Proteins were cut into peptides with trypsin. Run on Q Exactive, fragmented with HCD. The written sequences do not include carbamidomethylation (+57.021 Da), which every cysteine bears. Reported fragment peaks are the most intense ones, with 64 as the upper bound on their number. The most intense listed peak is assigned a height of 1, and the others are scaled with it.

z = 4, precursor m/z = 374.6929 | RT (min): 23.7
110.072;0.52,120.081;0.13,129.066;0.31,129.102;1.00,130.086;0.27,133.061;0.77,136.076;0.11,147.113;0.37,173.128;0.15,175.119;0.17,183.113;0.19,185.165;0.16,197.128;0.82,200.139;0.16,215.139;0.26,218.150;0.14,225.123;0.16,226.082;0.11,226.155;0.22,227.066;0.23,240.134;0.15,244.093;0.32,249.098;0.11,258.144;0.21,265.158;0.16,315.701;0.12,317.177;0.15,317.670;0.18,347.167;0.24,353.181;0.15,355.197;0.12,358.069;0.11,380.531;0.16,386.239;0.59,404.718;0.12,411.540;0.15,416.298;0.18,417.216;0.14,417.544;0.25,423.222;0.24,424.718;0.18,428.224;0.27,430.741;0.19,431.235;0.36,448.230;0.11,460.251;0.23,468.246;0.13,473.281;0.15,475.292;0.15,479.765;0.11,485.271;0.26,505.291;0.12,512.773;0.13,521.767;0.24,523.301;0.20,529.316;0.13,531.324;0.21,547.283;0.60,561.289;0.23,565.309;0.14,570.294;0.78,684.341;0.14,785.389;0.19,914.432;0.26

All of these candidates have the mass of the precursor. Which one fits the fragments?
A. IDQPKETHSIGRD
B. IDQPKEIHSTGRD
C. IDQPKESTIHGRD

Answer: A, IDQPKETHSIGRD. b and y ions that find a matching peak: 10 for A, 7 for B and 7 for C.

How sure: 0.99
Peak assignments: 347.17 -> y3; 460.25 -> y4; 547.28 -> y5; 684.34 -> y6; 785.39 -> y7; 914.43 -> y8; 521.77 -> y9^2; 570.29 -> y10^2; 380.53 -> y10^3; 423.22 -> y11^3; 561.29 -> y10-H2O^2; 240.13 -> internal SIG-H2O; 258.14 -> internal SIG; 355.20 -> internal PKE; 110.07 -> imm. H